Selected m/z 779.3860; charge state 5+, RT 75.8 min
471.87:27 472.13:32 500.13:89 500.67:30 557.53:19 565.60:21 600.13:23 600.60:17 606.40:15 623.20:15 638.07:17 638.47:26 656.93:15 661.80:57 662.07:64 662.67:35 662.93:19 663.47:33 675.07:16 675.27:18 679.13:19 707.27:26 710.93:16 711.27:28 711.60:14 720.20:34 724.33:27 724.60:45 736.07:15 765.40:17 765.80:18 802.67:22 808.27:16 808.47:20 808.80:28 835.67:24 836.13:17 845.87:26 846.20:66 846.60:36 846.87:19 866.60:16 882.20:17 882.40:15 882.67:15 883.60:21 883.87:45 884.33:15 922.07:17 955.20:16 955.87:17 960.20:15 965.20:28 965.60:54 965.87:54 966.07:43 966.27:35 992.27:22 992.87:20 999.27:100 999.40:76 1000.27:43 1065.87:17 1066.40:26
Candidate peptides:
#1 (+304.21)-ADN(+0.98)NFNK(+304.21)EQQNAFYEILNMPNLNEEQR (prob. 0.45)
#2 (+304.21)-ADNN(+0.98)FNK(+304.21)EQQNAFYEILNMPNLNEEQR (prob. 0.15)
#3 (+304.21)-ADNNFNK(+304.21)EQQNAFYEILN(+0.98)MPNLNEEQR (prob. 0.05)
#4 (+304.21)-ADNNFN(+0.98)K(+304.21)EQQNAFYEILNMPNLNEEQR (prob. 0.05)
The doubt is over which residue is modified.
Peak assignments, taking the likeliest candidate: 675.27 = y5, 707.27 = b7++, 720.20 = b4, 884.33 = y7-H2O, 999.27 = y8, 1065.87 = b13++

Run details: The biological source of the sample is Homo sapiens. The study identifies regulators of human primed-to-naïve pluripotent stem cell reprogramming using a genome-wide CRISPR screen. The mass spectrometry part uses qPLEX-RIME to compare chromatin-bound interactors of the PRC1.3 subunit PCGF3 in primed cells, primed cells after 48 hours in 5i/L/A reprogramming medium, naïve cells and primed cells lacking PCGF3/5, multiplexed with TMT 16-plex. Sample details: material: pluripotent stem cell chromatin; extract: anti-PCGF3+5 chromatin immunoprecipitation (RIME). enzyme=trypsin. Setup: Orbitrap Fusion Lumos, CID. The fragment scans are low resolution (about ±0.5 m/z).